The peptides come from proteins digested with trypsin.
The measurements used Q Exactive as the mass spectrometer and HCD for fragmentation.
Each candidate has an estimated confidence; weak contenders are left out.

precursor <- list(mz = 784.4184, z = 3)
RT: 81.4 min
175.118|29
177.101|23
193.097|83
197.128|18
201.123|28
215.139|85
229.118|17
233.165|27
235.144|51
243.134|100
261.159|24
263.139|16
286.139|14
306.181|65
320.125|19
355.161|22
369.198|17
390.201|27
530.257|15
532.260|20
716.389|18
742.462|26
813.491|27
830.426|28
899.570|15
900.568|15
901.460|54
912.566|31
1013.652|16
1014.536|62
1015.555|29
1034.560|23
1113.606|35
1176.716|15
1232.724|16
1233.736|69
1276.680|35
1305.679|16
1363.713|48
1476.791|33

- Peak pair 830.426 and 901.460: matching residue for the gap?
  Gap of 71.034 observed, consistent with residue mass 71.037 for alanine (A).

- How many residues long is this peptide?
  It contains 20 residues.

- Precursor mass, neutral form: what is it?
  2350.233 Da = 3 × (m/z − 1.00728).

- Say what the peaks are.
  175.118	y1
201.123	internal SI
215.139	a2
233.165	internal FL-CO
235.144	internal YV-CO
243.134	b2
261.159	internal FL
263.139	internal YV
286.139	internal LGD
369.198	y2
390.201	b3
532.260	y3
716.389	y5
830.426	y6
901.460	y7
1014.536	y8
1113.606	y9
1276.680	y10
1363.713	y11
1476.791	y12

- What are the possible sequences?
  LEFLGDSILSYVIANALYH(+57.02)R - 90%

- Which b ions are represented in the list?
  b2 and b3.